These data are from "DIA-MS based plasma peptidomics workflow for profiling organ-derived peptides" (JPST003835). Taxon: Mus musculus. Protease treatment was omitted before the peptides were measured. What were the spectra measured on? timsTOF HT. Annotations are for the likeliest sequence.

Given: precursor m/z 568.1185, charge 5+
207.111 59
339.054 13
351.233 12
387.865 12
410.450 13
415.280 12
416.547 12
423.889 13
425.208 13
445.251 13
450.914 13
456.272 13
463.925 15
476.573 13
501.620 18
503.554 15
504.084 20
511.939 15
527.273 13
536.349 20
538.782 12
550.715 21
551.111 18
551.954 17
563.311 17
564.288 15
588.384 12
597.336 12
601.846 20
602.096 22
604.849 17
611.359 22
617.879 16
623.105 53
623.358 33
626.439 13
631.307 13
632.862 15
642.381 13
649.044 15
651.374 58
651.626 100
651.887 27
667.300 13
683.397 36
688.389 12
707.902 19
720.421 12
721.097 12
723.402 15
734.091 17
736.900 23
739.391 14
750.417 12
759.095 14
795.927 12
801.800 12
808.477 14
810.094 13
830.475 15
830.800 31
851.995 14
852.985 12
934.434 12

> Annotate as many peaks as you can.
m/z 207.11: a2
m/z 351.23: y6(2+)
m/z 415.28: y7(2+)
m/z 501.62: y12(3+)
m/z 536.35: y9(2+)
m/z 550.72: y23(5+)
m/z 563.31: b5
m/z 588.38: y5
m/z 617.88: y10(2+)
m/z 683.40: y11(2+)
m/z 720.42: y18(3+)
m/z 750.42: b19(3+)
m/z 808.48: y13(2+)
m/z 830.48: y21(3+)
m/z 852.00: y14(2+)

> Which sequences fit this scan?
1) SFISKDSIQKSLHMYLEKLKQKKG, probability 99%